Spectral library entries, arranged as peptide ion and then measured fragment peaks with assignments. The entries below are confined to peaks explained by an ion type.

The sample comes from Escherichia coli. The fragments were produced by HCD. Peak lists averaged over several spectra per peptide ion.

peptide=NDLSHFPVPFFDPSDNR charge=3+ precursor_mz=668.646
175.119:13 (y(1))
201.123:4 (internal-LS)
202.082:3 (a(2))
230.077:6 (b(2))
289.161:27 (y(2))
294.640:11 (y(5)++)
387.164:5 (y(3)-NH3)
491.220:6 (y(4))
539.258:4 (a(5))
547.747:10 (y(9)++)
567.249:10 (b(5))
588.273:100 (y(5))
686.322:5 (a(6))
697.295:4 (b(6)-NH3)
703.300:12 (y(6))
714.318:34 (b(6))
811.374:6 (b(7))
850.371:20 (y(7))
882.443:6 (a(8))
910.439:34 (b(8))
989.489:4 (b(9)-H2O)
997.441:7 (y(8))
1094.491:18 (y(9))
Estimated probability: 0.99

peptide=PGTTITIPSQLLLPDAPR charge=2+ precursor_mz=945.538
155.081:4 (b(2))
175.119:2 (y(1))
228.134:1 (a(3))
238.119:5 (b(3)-H2O)
256.129:9 (b(3))
272.172:3 (y(2))
295.140:2 (internal-PSQ-H2O)
298.176:3 (internal-IPS)
313.151:4 (internal-PSQ)
329.182:1 (a(4))
339.166:16 (b(4)-H2O)
343.209:17 (y(3))
357.177:12 (b(4))
399.224:1 (internal-TIPS)
442.266:8 (a(5))
452.250:15 (b(5)-H2O)
470.261:10 (b(5))
538.261:1 (y(5)-NH3)
543.314:2 (a(6))
553.298:23 (b(6)-H2O)
555.289:18 (y(5))
571.309:11 (b(6))
656.399:4 (a(7))
666.382:15 (b(7)-H2O)
668.373:5 (y(6))
684.393:8 (b(7))
894.542:2 (y(8))
936.529:1 (p-H2O++)
1109.630:3 (b(11))
1188.673:1 (y(11)-H2O)
1189.666:1 (y(11)-NH3)
1206.684:100 (y(11))
1319.769:11 (y(12))
1420.816:22 (y(13))
1533.900:4 (y(14))
1634.949:2 (y(15))
Estimated probability: 0.99

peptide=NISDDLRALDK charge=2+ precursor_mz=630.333
88.040:3 (D immonium)
129.102:13 (y(1)-H2O)
130.086:10 (y(1)-NH3)
147.113:17 (y(1))
183.113:14 (internal-IS-H2O)
200.139:100 (a(2))
201.123:3 (internal-IS)
203.066:3 (internal-SD)
211.107:3 (b(2)-NH3)
228.134:18 (b(2))
262.139:7 (y(2))
300.082:3 (internal-SDD-H2O)
318.093:9 (internal-SDD)
516.770:8 (y(9)++)
573.310:4 (y(10)++)
715.445:10 (y(6))
830.473:4 (y(7))
945.502:5 (y(8))
1014.519:4 (y(9)-H2O)
1032.531:34 (y(9))
1113.551:4 (b(10))
Estimated probability: 0.99

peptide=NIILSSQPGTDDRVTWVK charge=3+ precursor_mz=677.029
147.113:12 (y(1))
157.061:2 (internal-SS-H2O)
159.092:4 (W immonium)
175.072:2 (internal-SS)
198.088:2 (internal-SQ-H2O)
200.140:100 (a(2))
216.099:6 (internal-SQ)
228.135:52 (b(2))
246.182:8 (y(2))
285.120:3 (internal-SSQ-H2O)
296.198:2 (internal-ILS-H2O)
303.131:4 (internal-SSQ)
314.208:3 (internal-ILS)
341.220:21 (b(3))
371.157:3 (internal-PGTD)
416.216:4 (internal-LSSQ)
432.262:3 (y(3))
533.311:2 (y(4))
628.326:2 (y(11)-H2O++)
637.332:30 (y(11)++)
692.357:4 (y(12)-H2O++)
692.852:8 (y(12)-NH3++)
701.361:2 (y(12)++)
744.878:7 (y(13)++)
779.383:3 (y(14)-H2O++)
779.886:3 (y(14)-NH3++)
780.375:3 (y(14)-NH3++ isotope)
844.937:23 (y(15)++)
901.479:19 (y(16)++)
903.508:7 (y(7))
1018.541:3 (y(8))
1176.605:5 (y(10))
1255.646:4 (y(11)-H2O)
1256.641:4 (y(11)-NH3)
1257.629:3 (y(11)-NH3 isotope)
1273.659:51 (y(11))
1488.753:2 (y(13))
1575.783:3 (y(14))
Estimated probability: 0.99